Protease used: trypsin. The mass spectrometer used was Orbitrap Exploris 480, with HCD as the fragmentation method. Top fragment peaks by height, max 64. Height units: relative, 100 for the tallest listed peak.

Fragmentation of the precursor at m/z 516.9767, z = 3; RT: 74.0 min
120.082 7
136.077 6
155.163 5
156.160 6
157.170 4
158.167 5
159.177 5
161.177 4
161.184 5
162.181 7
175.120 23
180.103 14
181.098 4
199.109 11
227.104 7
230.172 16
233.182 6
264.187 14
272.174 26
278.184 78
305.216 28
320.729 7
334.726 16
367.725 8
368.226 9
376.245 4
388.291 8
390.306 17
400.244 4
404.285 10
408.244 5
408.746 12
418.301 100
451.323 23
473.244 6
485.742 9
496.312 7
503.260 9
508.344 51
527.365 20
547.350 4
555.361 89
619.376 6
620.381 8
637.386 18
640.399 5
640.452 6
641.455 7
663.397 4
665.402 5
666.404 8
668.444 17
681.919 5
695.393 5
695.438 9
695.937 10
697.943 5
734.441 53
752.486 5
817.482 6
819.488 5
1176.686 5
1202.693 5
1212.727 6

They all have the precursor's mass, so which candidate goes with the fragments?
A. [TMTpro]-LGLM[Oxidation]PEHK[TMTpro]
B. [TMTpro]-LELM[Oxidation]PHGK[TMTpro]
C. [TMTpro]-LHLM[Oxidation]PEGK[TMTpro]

Candidate C, [TMTpro]-LHLM[Oxidation]PEGK[TMTpro]. Matched b and y ions stand at 2 for A, 4 for B and 11 for C.

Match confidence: confident, 99%
Peaks accounted for:
| m/z | ion |
|---|---|
| 418.301 | b1 |
| 555.361 | b2 |
| 278.184 | b2++ |
| 734.441 | y4 |
| 508.344 | y2 |
| 305.216 | whole tag |
| 451.323 | y1 |
| 527.365 | a2 |
| 637.386 | y3 |
| 668.444 | b3 |
| 390.306 | a1 |
| 334.726 | b3++ |
| 199.109 | PE-CO internal |
| 367.725 | y4++ |
| 227.104 | PE internal |
| 817.482 | y5-CH4SO |
| 640.452 | a3 |
| 619.376 | y3-H2O |
| 408.244 | b4++ |